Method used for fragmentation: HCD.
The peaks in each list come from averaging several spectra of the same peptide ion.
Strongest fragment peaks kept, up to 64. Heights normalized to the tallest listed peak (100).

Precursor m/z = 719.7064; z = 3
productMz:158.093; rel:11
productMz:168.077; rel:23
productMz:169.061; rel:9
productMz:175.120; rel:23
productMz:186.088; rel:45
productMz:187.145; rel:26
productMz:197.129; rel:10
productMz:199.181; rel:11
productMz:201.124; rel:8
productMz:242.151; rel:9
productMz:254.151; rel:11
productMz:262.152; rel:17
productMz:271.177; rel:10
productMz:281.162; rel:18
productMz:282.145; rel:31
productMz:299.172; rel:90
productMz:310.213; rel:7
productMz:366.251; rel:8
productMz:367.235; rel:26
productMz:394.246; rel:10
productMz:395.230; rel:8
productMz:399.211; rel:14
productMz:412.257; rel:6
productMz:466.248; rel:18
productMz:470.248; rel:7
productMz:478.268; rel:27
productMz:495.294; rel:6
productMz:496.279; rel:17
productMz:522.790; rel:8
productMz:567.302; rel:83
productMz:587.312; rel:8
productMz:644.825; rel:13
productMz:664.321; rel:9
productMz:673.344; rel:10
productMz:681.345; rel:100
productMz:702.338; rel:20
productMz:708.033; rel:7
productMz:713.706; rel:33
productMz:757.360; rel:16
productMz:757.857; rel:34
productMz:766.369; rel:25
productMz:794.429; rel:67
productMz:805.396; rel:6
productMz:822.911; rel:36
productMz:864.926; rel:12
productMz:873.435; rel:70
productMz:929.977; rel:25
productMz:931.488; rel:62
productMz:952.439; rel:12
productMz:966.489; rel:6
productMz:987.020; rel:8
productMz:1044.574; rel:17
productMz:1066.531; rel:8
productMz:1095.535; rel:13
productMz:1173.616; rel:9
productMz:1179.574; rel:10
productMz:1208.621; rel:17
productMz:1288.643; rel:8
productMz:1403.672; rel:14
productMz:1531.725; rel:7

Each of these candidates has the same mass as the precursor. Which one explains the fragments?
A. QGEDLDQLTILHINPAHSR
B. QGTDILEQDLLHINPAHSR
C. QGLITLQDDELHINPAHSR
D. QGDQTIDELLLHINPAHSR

(C)

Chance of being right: 99%
What each peak is:
- 175.120: y1
- 262.152: y2
- 399.211: y3
- 470.248: y4
- 567.302: y5
- 681.345: y6
- 794.429: y7
- 931.488: y8
- 466.248: y8++
- 1044.574: y9
- 522.790: y9++
- 1173.616: y10
- 587.312: y10++
- 1288.643: y11
- 644.825: y11++
- 1403.672: y12
- 702.338: y12++
- 1531.725: y13
- 766.369: y13++
- 822.911: y14++
- 873.435: y15++
- 929.977: y16++
- 186.088: b2
- 299.172: b3
- 412.257: b4
- 664.321: y6-NH3
- 757.360: y13-H2O++
- 757.857: y13-NH3++
- 864.926: y15-NH3++
- 168.077: b2-H2O
- 169.061: b2-NH3
- 281.162: b3-H2O
- 282.145: b3-NH3
- 394.246: b4-H2O
- 395.230: b4-NH3
- 495.294: b5-H2O
- 496.279: b5-NH3
- 966.489: b9-H2O
- 1095.535: b10-H2O
- 1208.621: b11-H2O
- 673.344: b12-H2O++
- 158.093: a2
- 271.177: a3
- 713.706: p-H2O+++
- 242.151: internal LQ